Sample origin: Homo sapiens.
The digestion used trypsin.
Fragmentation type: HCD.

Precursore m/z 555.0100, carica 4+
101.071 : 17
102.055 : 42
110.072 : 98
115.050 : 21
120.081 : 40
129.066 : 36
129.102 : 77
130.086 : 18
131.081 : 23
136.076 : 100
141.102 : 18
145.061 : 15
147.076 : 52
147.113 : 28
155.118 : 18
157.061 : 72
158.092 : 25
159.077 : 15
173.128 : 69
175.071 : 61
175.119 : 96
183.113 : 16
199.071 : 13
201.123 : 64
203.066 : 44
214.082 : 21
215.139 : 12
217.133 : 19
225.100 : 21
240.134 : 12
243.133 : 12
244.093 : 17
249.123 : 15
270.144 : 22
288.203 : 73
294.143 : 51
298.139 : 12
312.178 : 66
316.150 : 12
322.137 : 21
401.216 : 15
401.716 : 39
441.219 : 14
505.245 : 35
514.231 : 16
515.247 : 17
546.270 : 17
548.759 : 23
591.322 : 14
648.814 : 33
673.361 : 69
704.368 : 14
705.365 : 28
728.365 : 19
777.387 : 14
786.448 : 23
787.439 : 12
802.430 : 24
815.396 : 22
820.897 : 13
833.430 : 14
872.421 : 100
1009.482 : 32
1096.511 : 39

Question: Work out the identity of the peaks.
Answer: 175.119 y1 +R | 312.178 y2 +H | 441.219 y3 +E | 728.365 y6 +SSL | 815.396 y7 +S | 872.421 y8 +G | 1009.482 y9 +H | 505.245 y9²⁺ | 1096.511 y10 +S | 548.759 y10²⁺ | 648.814 y12²⁺ +SL | 705.365 y13²⁺ +L | 777.387 y15²⁺ +GS | 820.897 y16²⁺ +S | 203.066 b2 +SD | 316.150 b3 +L | 158.092 y1-NH3 | 298.139 b3-H2O | 175.071 a2 | 102.055 E immonium | 110.072 H immonium

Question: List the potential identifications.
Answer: SDLSSSSGSLSLSHGSSSLEHR (0.90)

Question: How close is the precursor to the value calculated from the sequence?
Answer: The calculated m/z equals 555.0149; accordingly, the error equals -8.8 ppm.

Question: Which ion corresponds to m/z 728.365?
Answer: m/z 728.365 is identified as y6, representing the last 6 residues (SSLEHR), charge 1+.